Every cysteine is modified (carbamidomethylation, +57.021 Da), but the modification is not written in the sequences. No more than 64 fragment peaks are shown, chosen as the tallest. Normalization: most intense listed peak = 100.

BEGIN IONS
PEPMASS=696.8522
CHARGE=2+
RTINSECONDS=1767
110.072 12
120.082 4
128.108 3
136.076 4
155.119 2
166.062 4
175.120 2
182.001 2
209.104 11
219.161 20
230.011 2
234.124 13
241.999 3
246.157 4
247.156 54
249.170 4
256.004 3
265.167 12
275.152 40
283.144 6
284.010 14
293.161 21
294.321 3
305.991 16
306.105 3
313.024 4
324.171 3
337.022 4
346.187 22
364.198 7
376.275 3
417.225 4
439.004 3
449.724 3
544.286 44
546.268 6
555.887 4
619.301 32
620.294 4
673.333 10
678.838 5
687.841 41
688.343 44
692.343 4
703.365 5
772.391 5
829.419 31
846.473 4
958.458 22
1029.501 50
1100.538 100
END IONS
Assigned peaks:
| m/z | ion |
|---|---|
| 110.072 | imm. H |
| 128.108 | a1 |
| 175.120 | y1 |
| 209.104 | internal HA |
| 265.167 | a2 |
| 275.152 | b2-H2O |
| 293.161 | b2 |
| 346.187 | b3-H2O |
| 364.198 | b3 |
| 417.225 | b4-H2O |
| 544.286 | y5 |
| 546.268 | b5-H2O |
| 619.301 | y12++ |
| 673.333 | y6 |
| 687.841 | prec-H2O++ |
| 688.343 | prec-H2O++ isotope |
| 772.391 | y7 |
| 829.419 | y8 |
| 958.458 | y9 |
| 1029.501 | y10 |
| 1100.538 | y11 |
Possible identities:
- (+42.01)-LHAAEGVEPGSQR 99%
PTMs: acetylation on the N-terminus | Formula: C58H93N19O21 | Monoisotopic mass: 1391.6793 Da | Mass error: +7.5 ppm | Bonds covered: 9 of 12 | Source protein: Ubiquitin domain-containing protein 2 (UBTD2, Q8WUN7) | Taxon: Homo sapiens | Neutral mass: 1391.690 Da | Residues whose order the peaks leave open: P9-Q12

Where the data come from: The sample analysed here came from Homo sapiens. Digestion: trypsin. Fragmentation: HCD.